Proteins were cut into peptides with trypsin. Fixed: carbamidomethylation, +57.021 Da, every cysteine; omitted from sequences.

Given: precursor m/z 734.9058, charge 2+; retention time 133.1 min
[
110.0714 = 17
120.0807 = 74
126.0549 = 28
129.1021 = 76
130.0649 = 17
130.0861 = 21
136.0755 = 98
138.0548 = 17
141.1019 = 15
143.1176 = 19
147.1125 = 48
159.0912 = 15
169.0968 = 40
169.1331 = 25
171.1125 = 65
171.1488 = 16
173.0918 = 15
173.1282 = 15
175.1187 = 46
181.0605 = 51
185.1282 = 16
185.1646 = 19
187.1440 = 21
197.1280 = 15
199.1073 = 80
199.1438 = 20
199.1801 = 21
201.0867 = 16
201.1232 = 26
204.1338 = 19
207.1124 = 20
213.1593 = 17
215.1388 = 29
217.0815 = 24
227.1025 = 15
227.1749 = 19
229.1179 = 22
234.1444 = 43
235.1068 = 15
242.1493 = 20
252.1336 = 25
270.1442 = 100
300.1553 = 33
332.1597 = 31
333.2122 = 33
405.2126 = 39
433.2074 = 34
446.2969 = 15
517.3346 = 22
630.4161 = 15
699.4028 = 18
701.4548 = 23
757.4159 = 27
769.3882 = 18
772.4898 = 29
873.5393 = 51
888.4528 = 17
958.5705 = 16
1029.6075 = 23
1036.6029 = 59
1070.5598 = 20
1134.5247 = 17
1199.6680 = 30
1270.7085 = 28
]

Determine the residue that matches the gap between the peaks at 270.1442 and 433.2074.
The residue mass of tyrosine (Y) is 163.0633, which matches the gap of 163.0632.

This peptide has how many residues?
Residues: 14.

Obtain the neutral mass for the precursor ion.
1467.797 Da [(m/z − 1.00728) × 2].

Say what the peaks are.
129.1021 is y1-H2O; 130.0861 is y1-NH3; 136.0755 is imm(Y); 141.1019 is internal-PA-CO; 147.1125 is y1; 169.0968 is internal-PA; 171.1125 is a2; 173.0918 is internal-TA; 185.1282 is internal-AI; 185.1646 is internal-IV-CO; 199.1073 is b2; 207.1124 is internal-AY-CO; 213.1593 is internal-IV; 234.1444 is y2; 235.1068 is internal-AY; 242.1493 is a3; 252.1336 is b3-H2O; 270.1442 is b3; 332.1597 is internal-PAY; 333.2122 is y3; 405.2126 is a4; 433.2074 is b4; 446.2969 is y4; 517.3346 is y5; 630.4161 is y6; 701.4548 is y7; 772.4898 is y8; 873.5393 is y9; 1036.6029 is y10; 1199.6680 is y11; 1270.7085 is y12

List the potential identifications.
- TPAYYTAAIAIVSK - near certain

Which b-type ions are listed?
b2, b3 and b4.

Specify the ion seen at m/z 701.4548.
m/z 701.4548 = y7; the last 7 residues (AIAIVSK), charge 1+.